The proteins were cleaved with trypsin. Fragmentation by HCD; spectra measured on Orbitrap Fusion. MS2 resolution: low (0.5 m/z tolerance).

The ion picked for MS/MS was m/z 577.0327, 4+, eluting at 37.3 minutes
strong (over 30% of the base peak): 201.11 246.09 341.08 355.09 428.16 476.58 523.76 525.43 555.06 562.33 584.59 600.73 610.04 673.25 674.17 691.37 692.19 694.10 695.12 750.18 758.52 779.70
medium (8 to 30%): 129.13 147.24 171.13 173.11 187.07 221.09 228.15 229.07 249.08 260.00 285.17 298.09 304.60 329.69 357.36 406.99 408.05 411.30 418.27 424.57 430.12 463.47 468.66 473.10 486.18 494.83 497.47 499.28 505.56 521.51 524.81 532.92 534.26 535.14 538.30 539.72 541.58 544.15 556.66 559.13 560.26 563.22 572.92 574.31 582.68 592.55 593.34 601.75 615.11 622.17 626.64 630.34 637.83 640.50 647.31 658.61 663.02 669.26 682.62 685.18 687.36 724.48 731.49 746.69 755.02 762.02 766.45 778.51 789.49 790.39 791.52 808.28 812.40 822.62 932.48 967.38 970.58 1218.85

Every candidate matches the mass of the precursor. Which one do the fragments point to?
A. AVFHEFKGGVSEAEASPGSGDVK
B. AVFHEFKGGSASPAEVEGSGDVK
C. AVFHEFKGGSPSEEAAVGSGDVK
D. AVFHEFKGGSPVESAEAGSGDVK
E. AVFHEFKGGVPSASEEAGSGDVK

Select B (AVFHEFKGGSASPAEVEGSGDVK). Matching the b and y ions to the spectrum gives 19 for A, 27 for B, 19 for C, 18 for D and 18 for E.

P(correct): 99%
Peak labels:
758.52 b15 2+
562.33 y6
691.37 y7
694.10 b14 2+
246.09 y2
610.04 b12 2+
790.39 y8
658.61 b13 2+
129.13 y1-H2O
171.13 b2
228.15 b4 2+ or y2-H2O
418.27 y4
563.22 y6 isotope
147.24 y1